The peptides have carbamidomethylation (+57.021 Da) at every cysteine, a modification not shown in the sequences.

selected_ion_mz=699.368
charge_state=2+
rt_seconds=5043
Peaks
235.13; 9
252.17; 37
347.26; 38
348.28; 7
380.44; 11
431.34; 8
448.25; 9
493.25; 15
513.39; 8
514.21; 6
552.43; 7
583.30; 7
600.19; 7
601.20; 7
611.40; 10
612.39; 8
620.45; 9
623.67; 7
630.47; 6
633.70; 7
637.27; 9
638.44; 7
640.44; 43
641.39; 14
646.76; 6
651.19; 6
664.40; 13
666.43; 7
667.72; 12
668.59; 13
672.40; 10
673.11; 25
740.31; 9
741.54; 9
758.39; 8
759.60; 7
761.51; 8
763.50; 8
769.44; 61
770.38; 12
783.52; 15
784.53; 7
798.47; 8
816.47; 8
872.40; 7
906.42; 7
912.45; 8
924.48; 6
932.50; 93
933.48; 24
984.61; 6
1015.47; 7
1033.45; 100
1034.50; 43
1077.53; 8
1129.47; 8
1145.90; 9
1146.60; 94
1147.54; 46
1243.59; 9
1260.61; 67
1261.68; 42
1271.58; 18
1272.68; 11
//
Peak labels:
252.17,y2 +AR(+6)
380.44,y3 +Q
493.25,y4 +L
640.44,y5 +F
769.44,y6 +E
932.50,y7 +Y
1033.45,y8 +T
1146.60,y9 +L
1260.61,y10 +N
758.39,b6
1015.47,y8-H2O
1243.59,y10-NH3
347.26,b3-H2O
448.25,b4-H2O
740.31,b6-H2O
235.13,b2-NH3 or y2-NH3
641.39,y5 13C
770.38,y6 13C
933.48,y7 13C
1034.50,y8 13C
1147.54,y9 13C
1261.68,y10 13C
Top hit: HNLTYEFLQAR(+6)
Estimated probability: 0.99
Other candidates: -
Modifications: a heavy SILAC label on R11
Chemical formula: C57[13C]6H94N18O18
Theoretical neutral mass: 1396.7195 Da
Share of listed intensity explained: 68%
Backbone bonds with an ion: 9 of 10
Protein's organism: Homo sapiens
Residues the ladder does not order: A10-R11

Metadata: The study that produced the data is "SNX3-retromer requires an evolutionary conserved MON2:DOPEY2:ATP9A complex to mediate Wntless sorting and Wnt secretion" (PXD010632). The sample comes from Homo sapiens. Conditions of this sample: strain: RPE-1; material: cell lysate; extract: GFP nanotrap immunoprecipitation; silac channels: GFP (light), GFP-SNX3 (medium), GFP-SNX12 (heavy). Protein digestion was performed with trypsin. Fragment spectra were generated by CID and measured on LTQ Orbitrap Velos. Fragment tolerance: 0.5 m/z.